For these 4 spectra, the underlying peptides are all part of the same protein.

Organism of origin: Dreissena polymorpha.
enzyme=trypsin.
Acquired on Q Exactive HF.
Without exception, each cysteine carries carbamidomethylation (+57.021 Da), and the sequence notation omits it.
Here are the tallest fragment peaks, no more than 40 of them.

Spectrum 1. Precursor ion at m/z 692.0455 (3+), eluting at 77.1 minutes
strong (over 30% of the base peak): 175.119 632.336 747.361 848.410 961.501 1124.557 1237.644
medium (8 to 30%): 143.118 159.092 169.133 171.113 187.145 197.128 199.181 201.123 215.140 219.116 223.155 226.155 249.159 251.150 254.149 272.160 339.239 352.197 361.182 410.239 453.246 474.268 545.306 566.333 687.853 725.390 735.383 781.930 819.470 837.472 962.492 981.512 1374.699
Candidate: LGTLTTLHIYLTDSALADR
Est. probability: 0.99
What each peak is: a2 = 143.118, b2 = 171.113, y1 = 175.119, int. TL-CO = 187.145, int. TL-H2O = 197.128, int. TL = 215.140, int. LH-CO = 223.155, int. LH = 251.150, b3-H2O = 254.149, b3 = 272.160, int. TLH = 352.197, y3 = 361.182, b8-H2O 2+ = 410.239, int. TTLH = 453.246, y4 = 474.268, y5 = 545.306, y6 = 632.336, y12 2+ = 687.853, y7 = 747.361, b8-H2O = 819.470, y8 = 848.410, y9 = 961.501, y10 = 1124.557, y11 = 1237.644, y12 = 1374.699

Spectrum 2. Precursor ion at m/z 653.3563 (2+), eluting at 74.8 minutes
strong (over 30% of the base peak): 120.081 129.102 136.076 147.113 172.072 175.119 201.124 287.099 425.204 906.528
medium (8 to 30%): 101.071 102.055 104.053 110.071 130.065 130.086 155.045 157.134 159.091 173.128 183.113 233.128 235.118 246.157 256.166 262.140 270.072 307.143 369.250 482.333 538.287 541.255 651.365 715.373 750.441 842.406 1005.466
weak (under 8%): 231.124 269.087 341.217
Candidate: NGDLGVVLLYDK
Est. probability: 0.99
What each peak is: y1-H2O = 129.102, y1-NH3 = 130.086, Y immonium = 136.076, y1 = 147.113, b2-NH3 = 155.045, b2 = 172.072, int. GVV = 256.166, y2 = 262.140, b3-H2O = 269.087, b3-NH3 = 270.072, b3 = 287.099, int. LGVV = 369.250, y3 = 425.204, y4 = 538.287, y5 = 651.365, y6 = 750.441, y8 = 906.528

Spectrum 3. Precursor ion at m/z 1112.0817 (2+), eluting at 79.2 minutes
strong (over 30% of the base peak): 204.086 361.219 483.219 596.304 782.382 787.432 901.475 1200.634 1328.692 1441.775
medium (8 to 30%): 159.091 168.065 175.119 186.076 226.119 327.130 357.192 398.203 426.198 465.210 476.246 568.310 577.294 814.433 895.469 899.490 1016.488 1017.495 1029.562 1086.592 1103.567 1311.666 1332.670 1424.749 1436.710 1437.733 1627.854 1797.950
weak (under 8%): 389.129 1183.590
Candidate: [Gln->pyro-Glu]-QGTGVGLWIQNGKNPLTDSVR
Est. probability: 0.99
What each peak is: W immonium = 159.091, y1 = 175.119, b4 = 327.130, int. GLW = 357.192, y3 = 361.219, a5 = 398.203, b5 = 426.198, b6-H2O = 465.210, y4 = 476.246, b6 = 483.219, a7 = 568.310, y5 = 577.294, b7 = 596.304, b8 = 782.382, y7 = 787.432, y14 2+ = 814.433, b9 = 895.469, y16 2+ = 899.490, y8 = 901.475, y9 = 1029.562, y10 = 1086.592, prec-NH3 2+ = 1103.567, y11 = 1200.634, y12-NH3 = 1311.666, y12 = 1328.692, y13-NH3 = 1424.749, y13 = 1441.775, y14 = 1627.854, y16 = 1797.950

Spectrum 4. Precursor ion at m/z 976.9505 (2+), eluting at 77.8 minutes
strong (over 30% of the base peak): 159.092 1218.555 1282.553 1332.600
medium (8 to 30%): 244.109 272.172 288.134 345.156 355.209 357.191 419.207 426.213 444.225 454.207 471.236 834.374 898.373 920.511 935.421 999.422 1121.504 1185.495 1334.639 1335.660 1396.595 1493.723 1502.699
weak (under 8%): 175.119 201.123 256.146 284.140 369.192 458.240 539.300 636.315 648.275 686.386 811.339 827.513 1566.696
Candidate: VTWGLNPWTSYNDM[Oxidation]PR
Est. probability: 0.99
What each peak is: W immonium = 159.092, y1 = 175.119, b2 = 201.123, int. WG = 244.109, int. PW-CO = 256.146, y2 = 272.172, int. PW = 284.140, int. TW = 288.134, int. TWG = 345.156, y3-CH4SO = 355.209, int. WGL = 357.191, b3-H2O = 369.192, y3 = 419.207, b4-H2O = 426.213, b4 = 444.225, int. TWGL = 458.240, int. WGLN = 471.236, b5-H2O = 539.300, y5 = 648.275, y6 = 811.339, y7-CH4SO = 834.374, y7 = 898.373, y8-CH4SO = 935.421, y8 = 999.422, y9-CH4SO = 1121.504, y9 = 1185.495, y10-CH4SO = 1218.555, y10 = 1282.553, y11-CH4SO = 1332.600, y11 = 1396.595, y13-CH4SO = 1502.699, y13 = 1566.696

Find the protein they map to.
Uncharacterized protein (DPMN_165469, A0A9D4EVD6).

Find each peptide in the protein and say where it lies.
VTWGLNPWTSYNDMPR (35-50), NGDLGVVLLYDK (82-93), QGTGVGLWIQNGKNPLTDSVR (162-182), LGTLTTLHIYLTDSALADR (272-290).

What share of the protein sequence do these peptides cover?
Of 291 residues, they cover 68 (23%).